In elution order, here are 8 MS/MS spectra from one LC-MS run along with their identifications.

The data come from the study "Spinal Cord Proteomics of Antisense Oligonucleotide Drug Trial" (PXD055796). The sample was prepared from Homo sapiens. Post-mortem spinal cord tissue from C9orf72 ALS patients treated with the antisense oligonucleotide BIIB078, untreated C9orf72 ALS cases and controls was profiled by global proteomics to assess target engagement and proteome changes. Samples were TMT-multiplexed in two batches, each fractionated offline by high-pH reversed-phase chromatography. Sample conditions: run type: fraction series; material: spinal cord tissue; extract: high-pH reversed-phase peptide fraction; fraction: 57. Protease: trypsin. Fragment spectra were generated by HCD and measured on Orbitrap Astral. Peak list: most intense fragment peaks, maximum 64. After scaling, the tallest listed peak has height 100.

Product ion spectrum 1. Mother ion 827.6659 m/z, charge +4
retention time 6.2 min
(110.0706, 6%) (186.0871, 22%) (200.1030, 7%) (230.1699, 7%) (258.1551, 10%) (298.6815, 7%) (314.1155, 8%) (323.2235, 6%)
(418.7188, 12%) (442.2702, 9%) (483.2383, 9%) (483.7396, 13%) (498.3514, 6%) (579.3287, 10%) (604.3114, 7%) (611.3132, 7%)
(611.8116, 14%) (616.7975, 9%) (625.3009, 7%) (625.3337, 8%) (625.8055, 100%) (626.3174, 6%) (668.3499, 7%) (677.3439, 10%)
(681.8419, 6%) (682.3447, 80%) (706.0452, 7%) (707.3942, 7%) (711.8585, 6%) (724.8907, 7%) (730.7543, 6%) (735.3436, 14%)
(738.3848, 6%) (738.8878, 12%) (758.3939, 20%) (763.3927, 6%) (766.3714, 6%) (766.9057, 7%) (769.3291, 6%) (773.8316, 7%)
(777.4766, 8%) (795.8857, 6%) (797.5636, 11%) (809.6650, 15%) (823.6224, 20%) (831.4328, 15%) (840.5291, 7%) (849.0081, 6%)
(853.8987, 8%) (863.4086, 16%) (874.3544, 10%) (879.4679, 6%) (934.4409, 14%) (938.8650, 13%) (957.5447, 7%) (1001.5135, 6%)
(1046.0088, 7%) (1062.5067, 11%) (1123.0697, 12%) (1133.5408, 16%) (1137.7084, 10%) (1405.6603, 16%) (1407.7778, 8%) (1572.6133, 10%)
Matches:
#1 [+304.2071]-HHQEEVGELLGQIQGSGAAQAQMQAETR: 99%
Mods: a TMTpro tag on the N-terminus
Calculated mass: 3306.6336 Da
Intensity explained: 56%
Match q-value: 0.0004
Source protein: Neurofilament heavy polypeptide (NEFH, P12036)
Assigned peaks:
y5+: 604.3114
y6+ +M: 735.3436
y7+ +Q: 863.4086
y8+ +A: 934.4409
y9+ +Q: 1062.5067
y10+ +A: 1133.5408
y14+: 1405.6603
b1+ +[+304.2071]-H: 442.2702
b2+ +H: 579.3287
b3+ +Q: 707.3942
b4++ +E: 418.7188
b5++ +E: 483.2383
b8++ +VGE: 625.8055
b9++ +L: 682.3447
b10++ +L: 738.8878
b12++ +GQ: 831.4328
y2-H2O+: 258.1551
b8-H2O++: 616.7975
b11-H2O++: 758.3939
b13-NH3++: 879.4679
GQ internal: 186.0871
AQ internal: 200.1030
H immonium: 110.0706

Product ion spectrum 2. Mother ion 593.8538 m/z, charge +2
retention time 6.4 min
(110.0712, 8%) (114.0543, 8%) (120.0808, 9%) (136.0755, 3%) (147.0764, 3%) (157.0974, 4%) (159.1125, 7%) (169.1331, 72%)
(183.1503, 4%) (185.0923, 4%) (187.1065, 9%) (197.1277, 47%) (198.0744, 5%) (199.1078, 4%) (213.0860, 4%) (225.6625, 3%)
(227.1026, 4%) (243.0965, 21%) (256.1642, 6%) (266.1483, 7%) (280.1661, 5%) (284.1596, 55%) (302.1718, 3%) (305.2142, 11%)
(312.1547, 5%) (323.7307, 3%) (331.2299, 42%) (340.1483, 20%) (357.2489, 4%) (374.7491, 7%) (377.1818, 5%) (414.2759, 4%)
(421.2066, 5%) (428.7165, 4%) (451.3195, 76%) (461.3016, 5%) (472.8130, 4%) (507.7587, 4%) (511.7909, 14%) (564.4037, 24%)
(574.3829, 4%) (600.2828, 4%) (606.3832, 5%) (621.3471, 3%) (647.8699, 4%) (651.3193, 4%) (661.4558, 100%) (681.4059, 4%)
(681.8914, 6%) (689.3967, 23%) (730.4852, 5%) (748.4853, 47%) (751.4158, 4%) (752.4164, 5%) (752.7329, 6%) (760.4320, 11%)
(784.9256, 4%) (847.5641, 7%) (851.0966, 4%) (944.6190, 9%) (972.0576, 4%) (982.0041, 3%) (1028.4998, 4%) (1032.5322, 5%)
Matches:
#1 [+42.0106]-AEPVSPLK[+304.2071]: 99%
Mods: acetylation on the N-terminus and a TMTpro tag on K8
Calculated mass: 1185.6930 Da
Intensity explained: 69%
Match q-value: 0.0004
Source protein: Mitofusin-1 (MFN1, Q8IWA4)
Assigned peaks:
y1+ +K[+304.2071]: 451.3195
y2+ +L: 564.4037
y3+ +P: 661.4558
y4+ +S: 748.4853
y4++: 374.7491
y5+ +V: 847.5641
y6+ +P: 944.6190
y6++: 472.8130
b1+ +[+42.0106]-A: 114.0543
b2+ +E: 243.0965
b3+ +P: 340.1483
y4-H2O+: 730.4852
b4-H2O+: 421.2066
a3+: 312.1547
SP-CO internal: 157.0974
VS-CO internal: 159.1125
PV-CO internal: 169.1331
SP internal: 185.0923
VS internal: 187.1065
PV internal: 197.1277
EP-CO internal: 199.1078
EP internal: 227.1026
PVS-H2O internal: 266.1483
PVS internal: 284.1596
whole tag: 305.2142

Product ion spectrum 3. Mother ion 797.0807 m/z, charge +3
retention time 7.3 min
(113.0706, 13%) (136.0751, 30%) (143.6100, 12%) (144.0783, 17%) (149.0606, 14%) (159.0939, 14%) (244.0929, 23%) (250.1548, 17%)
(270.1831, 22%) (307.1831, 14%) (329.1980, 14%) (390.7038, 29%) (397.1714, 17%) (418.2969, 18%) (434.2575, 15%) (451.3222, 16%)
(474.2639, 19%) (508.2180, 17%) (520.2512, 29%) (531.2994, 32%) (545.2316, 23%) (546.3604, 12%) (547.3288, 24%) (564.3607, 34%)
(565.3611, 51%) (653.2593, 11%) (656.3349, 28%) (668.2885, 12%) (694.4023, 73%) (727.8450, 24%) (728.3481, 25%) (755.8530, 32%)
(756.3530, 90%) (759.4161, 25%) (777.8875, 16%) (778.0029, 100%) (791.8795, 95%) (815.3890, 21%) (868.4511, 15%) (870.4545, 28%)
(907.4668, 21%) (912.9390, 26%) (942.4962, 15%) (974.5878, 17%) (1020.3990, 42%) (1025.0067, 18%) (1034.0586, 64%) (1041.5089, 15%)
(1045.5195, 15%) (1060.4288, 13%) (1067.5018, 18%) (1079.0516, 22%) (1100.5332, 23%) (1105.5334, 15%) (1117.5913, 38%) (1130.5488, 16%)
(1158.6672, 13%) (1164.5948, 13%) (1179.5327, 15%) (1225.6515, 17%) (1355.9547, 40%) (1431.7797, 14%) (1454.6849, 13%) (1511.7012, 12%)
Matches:
#1 [+304.2071]-EREEAWSFDGALENK[+304.2071]: 99%
Mods: a TMTpro tag on the N-terminus and a TMTpro tag on K15
Calculated mass: 2388.2207 Da
Intensity explained: 29%
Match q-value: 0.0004
Source protein: Phosphatase and actin regulator 3 (PHACTR3, Q96KR7)
Assigned peaks:
y1+ +K[+304.2071]: 451.3222
y2+ +N: 565.3611
y3+ +E: 694.4023
b1+ +[+304.2071]-E: 434.2575
b9+: 1454.6849
b9++: 727.8450
b10+ +G: 1511.7012
b10++: 756.3530
b11++ +A: 791.8795
b13++ +LE: 912.9390
DGA internal: 244.0929
W immonium: 159.0939
b9++ isotope: 728.3481

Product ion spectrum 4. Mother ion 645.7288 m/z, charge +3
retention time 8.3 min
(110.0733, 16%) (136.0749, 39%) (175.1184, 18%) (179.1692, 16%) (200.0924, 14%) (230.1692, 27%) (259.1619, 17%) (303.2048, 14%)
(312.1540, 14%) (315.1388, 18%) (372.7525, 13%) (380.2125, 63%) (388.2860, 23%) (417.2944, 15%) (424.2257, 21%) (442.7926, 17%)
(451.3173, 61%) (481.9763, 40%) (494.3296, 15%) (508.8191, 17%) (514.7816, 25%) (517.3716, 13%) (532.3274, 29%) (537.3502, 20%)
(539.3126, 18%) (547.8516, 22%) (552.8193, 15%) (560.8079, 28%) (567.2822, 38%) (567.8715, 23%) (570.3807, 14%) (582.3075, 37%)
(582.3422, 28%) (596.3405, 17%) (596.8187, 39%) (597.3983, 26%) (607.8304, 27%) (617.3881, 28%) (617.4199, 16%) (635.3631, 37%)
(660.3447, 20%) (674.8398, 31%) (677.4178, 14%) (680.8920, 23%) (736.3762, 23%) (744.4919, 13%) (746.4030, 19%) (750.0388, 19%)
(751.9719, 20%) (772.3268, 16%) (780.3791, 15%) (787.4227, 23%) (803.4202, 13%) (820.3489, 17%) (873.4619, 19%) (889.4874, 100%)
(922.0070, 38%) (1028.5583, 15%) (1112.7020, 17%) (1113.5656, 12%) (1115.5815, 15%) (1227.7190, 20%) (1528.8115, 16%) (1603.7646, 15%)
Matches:
#1 [+304.2071]-K[+304.2071]FC[+57.0215]FPPVK[+304.2071]: 85%
Mods: a TMTpro tag on the N-terminus, a TMTpro tag on K1, carbamidomethylation on C3 and a TMTpro tag on K8
Calculated mass: 1934.1633 Da
Intensity explained: 8%
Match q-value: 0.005
Source protein: Bifunctional UDP-N-acetylglucosamine 2-epimerase/N-acetylmannosamine kinase (GNE, Q9Y223)
Assigned peaks:
y1+ +K[+304.2071]: 451.3173
y4+ +PPV: 744.4919
y4++: 372.7525
b2++ +[+304.2071]-K[+304.2071]F: 442.7926
b4++ +C[+57.0215]F: 596.3405

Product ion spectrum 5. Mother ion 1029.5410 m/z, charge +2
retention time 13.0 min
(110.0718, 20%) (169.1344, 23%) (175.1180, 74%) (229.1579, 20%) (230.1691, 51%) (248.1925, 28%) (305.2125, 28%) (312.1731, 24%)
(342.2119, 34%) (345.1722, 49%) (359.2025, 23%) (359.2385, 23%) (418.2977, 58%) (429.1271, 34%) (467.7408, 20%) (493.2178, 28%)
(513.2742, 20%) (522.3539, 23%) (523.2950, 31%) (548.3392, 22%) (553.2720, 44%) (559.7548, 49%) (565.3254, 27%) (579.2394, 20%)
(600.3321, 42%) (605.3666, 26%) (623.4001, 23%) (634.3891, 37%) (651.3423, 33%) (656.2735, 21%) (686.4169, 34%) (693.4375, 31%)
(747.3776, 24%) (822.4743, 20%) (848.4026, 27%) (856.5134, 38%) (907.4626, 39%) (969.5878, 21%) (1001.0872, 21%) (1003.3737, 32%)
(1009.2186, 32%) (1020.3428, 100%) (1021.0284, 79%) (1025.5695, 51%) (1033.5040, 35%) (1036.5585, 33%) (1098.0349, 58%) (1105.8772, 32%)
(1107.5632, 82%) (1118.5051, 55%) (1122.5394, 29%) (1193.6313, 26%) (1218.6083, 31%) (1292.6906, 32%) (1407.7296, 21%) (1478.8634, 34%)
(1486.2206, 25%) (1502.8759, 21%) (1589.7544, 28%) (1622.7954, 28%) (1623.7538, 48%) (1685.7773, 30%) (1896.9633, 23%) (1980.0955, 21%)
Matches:
#1 [+304.2071]-LQFEELEVDYEAIR: 99%
Mods: a TMTpro tag on the N-terminus
Calculated mass: 2057.0642 Da
Intensity explained: 28%
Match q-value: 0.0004
Source protein: Protein bicaudal D homolog 2 (BICD2, Q8TD16)
Assigned peaks:
y1+ +R: 175.1180
y3+ +AI: 359.2385
y5+ +YE: 651.3423
y9+: 1107.5632
b1+ +[+304.2071]-L: 418.2977
b4+ +QFE: 822.4743
b7+ +ELE: 1193.6313
b8+ +V: 1292.6906
b9+ +D: 1407.7296
y3-NH3+: 342.2119
y7-NH3+: 848.4026
y10-H2O+: 1218.6083
y13-NH3+: 1623.7538
parent-NH3++: 1021.0284
whole tag: 305.2125

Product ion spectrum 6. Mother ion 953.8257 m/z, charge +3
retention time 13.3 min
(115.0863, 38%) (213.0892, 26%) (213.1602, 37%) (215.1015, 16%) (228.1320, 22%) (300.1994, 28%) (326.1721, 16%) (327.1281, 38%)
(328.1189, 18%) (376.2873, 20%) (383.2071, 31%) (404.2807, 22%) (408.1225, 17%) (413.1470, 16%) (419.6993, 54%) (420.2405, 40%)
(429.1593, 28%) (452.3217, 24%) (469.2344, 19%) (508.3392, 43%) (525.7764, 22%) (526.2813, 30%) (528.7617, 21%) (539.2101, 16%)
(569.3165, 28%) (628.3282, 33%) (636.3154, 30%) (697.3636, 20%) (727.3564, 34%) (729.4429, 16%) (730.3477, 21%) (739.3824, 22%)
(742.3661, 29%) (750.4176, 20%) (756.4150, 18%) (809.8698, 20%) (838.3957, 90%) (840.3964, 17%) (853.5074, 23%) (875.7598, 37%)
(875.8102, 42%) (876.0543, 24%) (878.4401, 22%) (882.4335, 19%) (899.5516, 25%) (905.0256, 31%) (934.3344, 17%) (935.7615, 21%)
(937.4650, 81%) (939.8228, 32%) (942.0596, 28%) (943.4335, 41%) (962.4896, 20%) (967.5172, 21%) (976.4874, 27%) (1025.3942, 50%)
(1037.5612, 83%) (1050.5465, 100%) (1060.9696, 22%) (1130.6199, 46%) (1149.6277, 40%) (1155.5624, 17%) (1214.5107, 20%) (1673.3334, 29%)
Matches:
#1 [+304.2071]-DSEMAVIVQDTETVPSVMDGK[+304.2071]: 90%
Mods: a TMTpro tag on the N-terminus and a TMTpro tag on K21
Calculated mass: 2858.4539 Da
Intensity explained: 26%
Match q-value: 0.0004
Source protein: Phospholipase D1 (PLD1, Q13393)
Assigned peaks:
y2+ +GK[+304.2071]: 508.3392
y7+: 1037.5612
b1+ +[+304.2071]-D: 420.2405
b3+ +SE: 636.3154
b5+ +MA: 838.3957
b6+ +V: 937.4650
b7+ +I: 1050.5465
b8+ +V: 1149.6277

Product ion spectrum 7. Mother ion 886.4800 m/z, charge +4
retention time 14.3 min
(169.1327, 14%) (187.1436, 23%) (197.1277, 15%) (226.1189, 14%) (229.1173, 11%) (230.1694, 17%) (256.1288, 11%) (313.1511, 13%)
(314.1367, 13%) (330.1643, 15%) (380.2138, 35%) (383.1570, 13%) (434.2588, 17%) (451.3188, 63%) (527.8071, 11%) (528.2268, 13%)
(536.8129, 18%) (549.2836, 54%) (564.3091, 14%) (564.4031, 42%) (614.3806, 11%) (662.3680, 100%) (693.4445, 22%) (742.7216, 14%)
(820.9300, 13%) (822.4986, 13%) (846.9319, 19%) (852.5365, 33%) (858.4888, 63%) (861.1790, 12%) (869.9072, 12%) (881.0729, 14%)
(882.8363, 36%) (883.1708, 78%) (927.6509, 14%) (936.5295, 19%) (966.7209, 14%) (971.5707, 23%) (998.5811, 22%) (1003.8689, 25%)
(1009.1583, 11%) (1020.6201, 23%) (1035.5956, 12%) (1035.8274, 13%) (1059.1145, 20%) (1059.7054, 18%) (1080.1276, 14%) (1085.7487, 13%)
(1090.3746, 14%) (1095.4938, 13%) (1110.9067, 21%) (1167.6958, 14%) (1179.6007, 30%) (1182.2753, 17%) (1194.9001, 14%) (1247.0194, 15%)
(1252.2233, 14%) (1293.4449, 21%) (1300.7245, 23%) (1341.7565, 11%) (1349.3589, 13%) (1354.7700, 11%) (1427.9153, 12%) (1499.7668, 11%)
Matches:
#1 [+304.2071]-EDLPVITIDPASPQSPESVDLVNEELK[+304.2071]: 99%
Mods: a TMTpro tag on the N-terminus and a TMTpro tag on K27
Calculated mass: 3541.8900 Da
Intensity explained: 40%
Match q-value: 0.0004
Source protein: Sodium/hydrogen exchanger 1 (SLC9A1, P19634)
Assigned peaks:
y1+ +K[+304.2071]: 451.3188
y2+ +L: 564.4031
y3+ +E: 693.4445
y5+ +NE: 936.5295
y6+ +V: 1035.5956
y19++: 1179.6007
b1+ +[+304.2071]-E: 434.2588
b2+ +D: 549.2836
b3+ +L: 662.3680
b5+ +PV: 858.4888
b6+ +I: 971.5707
b9+ +TID: 1300.7245
b8-H2O+: 1167.6958
PAS internal: 256.1288
SPQ internal: 313.1511
SPE internal: 314.1367
TID internal: 330.1643
PESVD internal: 528.2268

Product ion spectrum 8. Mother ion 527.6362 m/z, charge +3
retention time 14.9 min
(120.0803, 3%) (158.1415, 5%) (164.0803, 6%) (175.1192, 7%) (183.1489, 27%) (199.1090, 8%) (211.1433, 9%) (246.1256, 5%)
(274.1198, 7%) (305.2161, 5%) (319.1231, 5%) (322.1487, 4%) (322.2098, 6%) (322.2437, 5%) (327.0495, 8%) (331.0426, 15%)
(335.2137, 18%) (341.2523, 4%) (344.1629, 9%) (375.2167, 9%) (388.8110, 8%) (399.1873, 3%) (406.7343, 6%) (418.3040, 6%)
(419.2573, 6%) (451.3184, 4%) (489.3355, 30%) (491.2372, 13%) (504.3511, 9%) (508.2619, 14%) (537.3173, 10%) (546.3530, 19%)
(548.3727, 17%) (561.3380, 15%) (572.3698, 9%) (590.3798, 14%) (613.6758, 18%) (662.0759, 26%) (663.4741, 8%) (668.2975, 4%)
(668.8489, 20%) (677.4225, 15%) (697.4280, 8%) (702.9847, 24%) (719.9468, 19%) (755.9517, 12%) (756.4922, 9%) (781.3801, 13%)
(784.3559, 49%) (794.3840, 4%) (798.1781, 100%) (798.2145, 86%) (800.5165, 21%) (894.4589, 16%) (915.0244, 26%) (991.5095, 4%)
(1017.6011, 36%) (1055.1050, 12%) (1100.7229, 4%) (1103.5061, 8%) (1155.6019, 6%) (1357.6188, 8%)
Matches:
#1 [+304.2071]-IATPLLC[+57.0215]WFR: 99%
Mods: a TMTpro tag on the N-terminus and carbamidomethylation on C7
Calculated mass: 1579.8869 Da
Intensity explained: 18%
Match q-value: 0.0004
Source protein: Lipid droplet-associated hydrolase (LDAH, Q9H6V9)
Assigned peaks:
y1+ +R: 175.1192
y3+ +WF: 508.2619
y4+ +C[+57.0215]: 668.2975
y5+ +L: 781.3801
y6+ +L: 894.4589
y7+ +P: 991.5095
b1+ +[+304.2071]-I: 418.3040
b2+ +A: 489.3355
b3+ +T: 590.3798
b5+ +PL: 800.5165
y3-NH3+: 491.2372
y3-NH3++: 246.1256
b3-H2O+: 572.3698
F immonium: 120.0803
whole tag: 305.2161